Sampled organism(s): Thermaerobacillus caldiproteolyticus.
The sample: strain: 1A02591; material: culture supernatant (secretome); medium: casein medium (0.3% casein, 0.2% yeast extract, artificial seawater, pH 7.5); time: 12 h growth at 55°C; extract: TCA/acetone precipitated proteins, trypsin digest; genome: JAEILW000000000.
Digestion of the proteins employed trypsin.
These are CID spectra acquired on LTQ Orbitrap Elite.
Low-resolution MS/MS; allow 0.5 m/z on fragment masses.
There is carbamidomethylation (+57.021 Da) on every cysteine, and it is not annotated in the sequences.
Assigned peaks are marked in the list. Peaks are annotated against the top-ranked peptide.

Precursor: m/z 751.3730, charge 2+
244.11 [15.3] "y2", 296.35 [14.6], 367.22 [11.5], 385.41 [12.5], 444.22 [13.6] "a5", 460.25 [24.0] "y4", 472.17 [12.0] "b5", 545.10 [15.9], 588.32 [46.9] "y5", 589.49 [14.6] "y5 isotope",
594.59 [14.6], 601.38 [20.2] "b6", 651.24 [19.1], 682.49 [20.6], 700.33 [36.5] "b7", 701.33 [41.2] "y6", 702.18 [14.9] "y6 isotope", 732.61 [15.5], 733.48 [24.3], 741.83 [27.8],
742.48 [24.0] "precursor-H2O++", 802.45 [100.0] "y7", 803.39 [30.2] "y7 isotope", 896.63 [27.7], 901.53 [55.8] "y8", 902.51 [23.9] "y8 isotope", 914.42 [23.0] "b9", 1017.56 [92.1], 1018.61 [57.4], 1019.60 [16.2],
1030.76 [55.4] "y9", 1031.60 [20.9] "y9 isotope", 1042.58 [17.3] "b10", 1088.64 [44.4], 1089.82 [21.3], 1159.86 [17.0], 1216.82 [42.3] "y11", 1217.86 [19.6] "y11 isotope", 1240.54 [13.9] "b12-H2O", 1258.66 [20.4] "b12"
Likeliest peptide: DGLGEEVTIQSEPK
Chance of being right: 99%
Molecular formula: C63H104N16O26; Monoisotopic mass: 1500.7308 Da; Precursor mass error: +0.5 ppm; Matched intensity: 60%; Protein match: Iron complex transport system substrate-binding protein (HNR31_000026, A0A7V9Z3A2); Precursor neutral mass: 1500.731 Da; Order taken from the database: D1-L3, G4-E5, S11-E12, P13-K14